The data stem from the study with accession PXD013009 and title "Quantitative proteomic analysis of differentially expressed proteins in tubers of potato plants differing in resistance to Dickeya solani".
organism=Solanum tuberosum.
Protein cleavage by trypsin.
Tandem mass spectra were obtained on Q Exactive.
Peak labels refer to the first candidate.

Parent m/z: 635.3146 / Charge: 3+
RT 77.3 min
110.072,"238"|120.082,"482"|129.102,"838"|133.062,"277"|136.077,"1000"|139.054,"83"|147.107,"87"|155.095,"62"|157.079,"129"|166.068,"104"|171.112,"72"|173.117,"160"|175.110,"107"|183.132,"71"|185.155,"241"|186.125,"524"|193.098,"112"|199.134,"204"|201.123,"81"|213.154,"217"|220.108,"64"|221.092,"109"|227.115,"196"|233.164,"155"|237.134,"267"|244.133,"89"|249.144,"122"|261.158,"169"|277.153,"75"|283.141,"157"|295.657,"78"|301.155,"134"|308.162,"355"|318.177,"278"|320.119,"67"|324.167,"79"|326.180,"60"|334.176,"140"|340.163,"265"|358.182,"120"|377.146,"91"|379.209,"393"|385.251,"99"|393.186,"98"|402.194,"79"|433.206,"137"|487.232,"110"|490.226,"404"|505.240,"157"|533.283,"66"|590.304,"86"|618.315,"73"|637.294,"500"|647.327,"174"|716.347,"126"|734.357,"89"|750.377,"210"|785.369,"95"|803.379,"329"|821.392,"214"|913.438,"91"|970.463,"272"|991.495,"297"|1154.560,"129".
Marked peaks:
* 133.062 = y1 +N
* 261.158 = y2 +K
* 318.177 = y3 +G
* 433.206 = y4 +D
* 490.226 = y5 +G
* 637.294 = y6 +F
* 750.377 = y7 +L
* 913.438 = y8 +Y
* 970.463 = y9 +G
* 237.134 = b2 +VH
* 379.209 = b4 +AA
* 533.283 = b6 +PG
* 590.304 = b7 +G
* 295.657 = b7²⁺
* 647.327 = b8 +G
* 324.167 = b8²⁺
* 734.357 = b9 +S
* 821.392 = b10 +S
* 991.495 = b12 +LG
* 1154.560 = b13 +Y
* 244.133 = y2-NH3
* 716.347 = b9-H2O
* 803.379 = b10-H2O
* 402.194 = b10-H2O²⁺
* 171.112 = int(LG)
* 186.125 = int(GK)
* 193.098 = int(GY-CO)
* 201.123 = int(SL)
* 221.092 = int(GY)
* 277.153 = int(YL)
* 283.141 = int(APGG)
* 334.176 = int(LGY)
* 377.146 = int(FGDG)
* 110.072 = immonium H
* 120.082 = immonium F
* 136.077 = immonium Y
Rank 1: VHAAPGGGSSLGYLFGDGKN
Estimated probability: 99%
Not ruled out: none
Mods: none
Molecular formula: C84H126N24O27
Error: -0.2 ppm
Bond coverage: 16 of 19
Precursor neutral mass: 1902.922 Da
Stretches of unproven order: V1-H2, P5-G6